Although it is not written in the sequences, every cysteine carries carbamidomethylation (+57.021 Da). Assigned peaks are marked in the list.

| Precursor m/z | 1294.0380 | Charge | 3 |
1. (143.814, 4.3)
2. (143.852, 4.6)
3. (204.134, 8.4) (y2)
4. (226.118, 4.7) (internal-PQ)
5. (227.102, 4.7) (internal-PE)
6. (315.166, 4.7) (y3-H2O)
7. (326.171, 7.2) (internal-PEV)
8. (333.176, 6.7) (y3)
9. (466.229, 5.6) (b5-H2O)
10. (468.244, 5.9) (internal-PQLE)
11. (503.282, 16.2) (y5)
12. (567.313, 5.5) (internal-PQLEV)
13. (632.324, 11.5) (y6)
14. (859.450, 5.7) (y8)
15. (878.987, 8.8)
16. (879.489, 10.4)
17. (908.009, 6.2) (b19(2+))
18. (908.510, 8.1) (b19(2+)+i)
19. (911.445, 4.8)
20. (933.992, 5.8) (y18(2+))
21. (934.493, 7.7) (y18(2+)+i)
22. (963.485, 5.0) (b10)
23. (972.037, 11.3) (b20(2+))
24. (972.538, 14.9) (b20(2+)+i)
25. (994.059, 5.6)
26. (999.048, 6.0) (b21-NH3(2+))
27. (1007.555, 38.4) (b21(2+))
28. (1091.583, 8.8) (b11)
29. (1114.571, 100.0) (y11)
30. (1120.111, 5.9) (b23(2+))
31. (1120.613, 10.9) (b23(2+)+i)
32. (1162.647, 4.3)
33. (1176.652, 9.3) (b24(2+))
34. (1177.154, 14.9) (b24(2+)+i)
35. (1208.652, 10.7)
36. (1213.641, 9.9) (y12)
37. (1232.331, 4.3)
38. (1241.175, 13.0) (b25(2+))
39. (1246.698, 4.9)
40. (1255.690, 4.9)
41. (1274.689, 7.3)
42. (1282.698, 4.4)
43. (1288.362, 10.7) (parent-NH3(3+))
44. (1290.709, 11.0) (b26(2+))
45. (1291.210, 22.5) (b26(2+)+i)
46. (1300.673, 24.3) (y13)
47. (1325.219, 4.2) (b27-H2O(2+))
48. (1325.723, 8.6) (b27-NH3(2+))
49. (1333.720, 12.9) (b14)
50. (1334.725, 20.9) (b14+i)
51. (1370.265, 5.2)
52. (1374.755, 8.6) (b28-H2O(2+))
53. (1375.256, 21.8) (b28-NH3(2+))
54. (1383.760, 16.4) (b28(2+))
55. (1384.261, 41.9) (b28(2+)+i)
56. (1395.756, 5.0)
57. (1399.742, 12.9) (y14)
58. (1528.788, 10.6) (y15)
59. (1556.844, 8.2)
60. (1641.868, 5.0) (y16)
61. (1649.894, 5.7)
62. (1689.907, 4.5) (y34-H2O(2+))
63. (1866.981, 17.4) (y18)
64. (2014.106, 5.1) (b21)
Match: VSAPEVSVGHKGGKPGLTIQAPQLEVSVPSANIEGLEGK [probable, 90%]
Modifications: none; Chemical formula: C170H283N47O56; Error: +4.6 ppm; Matched intensity: 86%; Bonds covered: 17 of 38; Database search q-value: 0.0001; Observed mass: 3879.092 Da; Stretches of unproven order: V1-H10, G12-K14, P15-I19, P22-Q23, P29-A31, N32-I33, G35-L36, G38-K39

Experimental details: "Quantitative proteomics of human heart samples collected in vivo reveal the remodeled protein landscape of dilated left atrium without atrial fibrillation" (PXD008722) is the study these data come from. The analysed material came from Homo sapiens. Sample details: material: right atrium biopsy; clinical group: mitral valve regurgitation; fraction: 4. The proteins were cleaved with trypsin. The measurements used Q Exactive as the mass spectrometer and HCD for fragmentation.